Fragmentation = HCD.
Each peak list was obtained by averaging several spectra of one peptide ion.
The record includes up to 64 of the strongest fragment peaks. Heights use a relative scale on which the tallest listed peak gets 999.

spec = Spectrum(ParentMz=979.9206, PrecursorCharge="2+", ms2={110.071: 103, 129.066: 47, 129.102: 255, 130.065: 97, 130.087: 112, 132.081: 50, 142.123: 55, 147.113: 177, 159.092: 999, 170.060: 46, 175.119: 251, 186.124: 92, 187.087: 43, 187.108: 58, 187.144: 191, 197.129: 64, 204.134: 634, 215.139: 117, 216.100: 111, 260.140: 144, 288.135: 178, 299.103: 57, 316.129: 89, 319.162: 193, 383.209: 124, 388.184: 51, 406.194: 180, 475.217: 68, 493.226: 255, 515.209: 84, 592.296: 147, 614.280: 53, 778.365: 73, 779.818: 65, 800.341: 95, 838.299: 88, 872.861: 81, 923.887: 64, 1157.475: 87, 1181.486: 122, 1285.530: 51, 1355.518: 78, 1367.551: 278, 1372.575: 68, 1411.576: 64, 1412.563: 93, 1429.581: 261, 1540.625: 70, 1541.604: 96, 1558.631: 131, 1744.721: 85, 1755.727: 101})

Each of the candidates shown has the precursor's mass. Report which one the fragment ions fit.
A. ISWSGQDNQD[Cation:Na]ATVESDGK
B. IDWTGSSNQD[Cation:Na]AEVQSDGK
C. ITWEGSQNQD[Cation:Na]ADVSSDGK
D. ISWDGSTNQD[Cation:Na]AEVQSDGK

Final answer: C, ITWEGSQNQD[Cation:Na]ADVSSDGK. Looking at matched b and y ions, we get 5 for A, 5 for B, 19 for C and 5 for D.

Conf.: 99%
Peak annotations: 129.102 -> y1-H2O+; 130.087 -> y1-NH3+; 147.113 -> y1+; 159.092 -> W immonium; 186.124 -> y2-H2O+; 187.108 -> y2-NH3+; 187.144 -> a2+; 197.129 -> b2-H2O+; 204.134 -> y2+; 215.139 -> b2+; 216.100 -> int SQ; 260.140 -> int TW-CO; 288.135 -> int TW; 316.129 -> int WE; 319.162 -> y3+; 383.209 -> b3-H2O+; 388.184 -> y4-H2O+; 406.194 -> y4+; 475.217 -> y5-H2O+; 493.226 -> y5+; 592.296 -> y6+; 778.365 -> y8+; 779.818 -> y15++; 872.861 -> y16++; 1157.475 -> y11+; 1181.486 -> b10+; 1285.530 -> y12+; 1367.551 -> b12+; 1372.575 -> y13+; 1411.576 -> y14-H2O+; 1412.563 -> y14-NH3+; 1429.581 -> y14+; 1540.625 -> y15-H2O+; 1541.604 -> y15-NH3+; 1558.631 -> y15+; 1744.721 -> y16+; 1755.727 -> b16+